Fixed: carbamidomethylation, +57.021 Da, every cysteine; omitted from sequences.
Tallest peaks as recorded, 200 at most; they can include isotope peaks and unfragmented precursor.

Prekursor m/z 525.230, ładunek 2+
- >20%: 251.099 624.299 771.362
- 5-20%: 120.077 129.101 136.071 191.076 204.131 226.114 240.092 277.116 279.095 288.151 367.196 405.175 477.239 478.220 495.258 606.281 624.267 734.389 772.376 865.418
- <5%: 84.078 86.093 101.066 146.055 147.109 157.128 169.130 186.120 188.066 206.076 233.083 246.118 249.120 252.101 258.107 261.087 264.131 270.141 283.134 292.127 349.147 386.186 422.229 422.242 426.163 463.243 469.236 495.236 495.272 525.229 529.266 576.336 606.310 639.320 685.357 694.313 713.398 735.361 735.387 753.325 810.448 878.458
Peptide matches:
1. DYFEQYGK 0.99
Mods: none
Backbone bonds with an ion: 6 of 7
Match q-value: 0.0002
Stretches of unproven order: D1-Y2
Fragment annotation: 147.109 y1, 204.131 y2, 367.196 y3, 495.258 y4, 624.299 y5, 771.362 y6, 386.186 y6^2, 279.095 b2, 426.163 b3, 129.101 y1-H2O, 478.220 y4-NH3, 606.281 y5-H2O, 261.087 b2-H2O, 251.099 a2, 525.229 precursor^2, 249.120 int. FE-CO, 258.107 int. EQ, 264.131 int. QY-CO, 277.116 int. FE, 292.127 int. QY, 349.147 int. QYG, 405.175 int. FEQ, 252.101 a2+i

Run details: The sample originates from Homo sapiens. Sample conditions: strain: 201B7 induced pluripotent stem cell line (passage 32); material: cell lysate tryptic digest. Digest: trypsin. For these measurements the instrument was TripleTOF 5600.